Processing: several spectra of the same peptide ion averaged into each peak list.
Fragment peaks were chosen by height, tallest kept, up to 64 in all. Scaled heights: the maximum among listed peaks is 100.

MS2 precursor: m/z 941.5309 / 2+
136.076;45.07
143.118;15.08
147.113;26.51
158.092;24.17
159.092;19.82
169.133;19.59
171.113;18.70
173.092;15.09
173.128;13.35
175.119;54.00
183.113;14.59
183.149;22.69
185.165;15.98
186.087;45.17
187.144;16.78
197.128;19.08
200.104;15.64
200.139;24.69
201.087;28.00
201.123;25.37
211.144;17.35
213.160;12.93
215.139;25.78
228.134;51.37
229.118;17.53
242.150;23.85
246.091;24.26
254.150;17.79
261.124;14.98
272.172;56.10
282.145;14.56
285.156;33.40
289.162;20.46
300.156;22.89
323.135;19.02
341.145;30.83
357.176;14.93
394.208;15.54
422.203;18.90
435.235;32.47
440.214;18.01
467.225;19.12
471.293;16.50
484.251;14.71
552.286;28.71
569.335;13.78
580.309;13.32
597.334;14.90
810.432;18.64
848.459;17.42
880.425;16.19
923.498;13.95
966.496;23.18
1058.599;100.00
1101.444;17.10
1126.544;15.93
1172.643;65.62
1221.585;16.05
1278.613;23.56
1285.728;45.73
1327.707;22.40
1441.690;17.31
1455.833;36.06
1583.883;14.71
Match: NALQGLLNPITQAIYPR
Estimated confidence: secure
Share of listed intensity explained: 40%; Organism: Escherichia coli; Order not fixed by the main ion series: N1-A2, P9-I10, T11-I14
Annotation: 175.119 [y1 +R], 272.172 [y2 +P], 435.235 [y3 +Y], 848.459 [y7], 1058.599 [y9 +PI], 1172.643 [y10 +N], 1285.728 [y11 +L], 1455.833 [y13 +GL], 1583.883 [y14 +Q], 186.087 [b2 +NA], 484.251 [b5 +LQG], 597.334 [b6 +L], 282.145 [b3-NH3], 467.225 [b5-NH3], 580.309 [b6-NH3], 158.092 [a2], 569.335 [a6], 136.076 [immonium Y]

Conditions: The sample was sourced from Escherichia coli. Fragmented by HCD.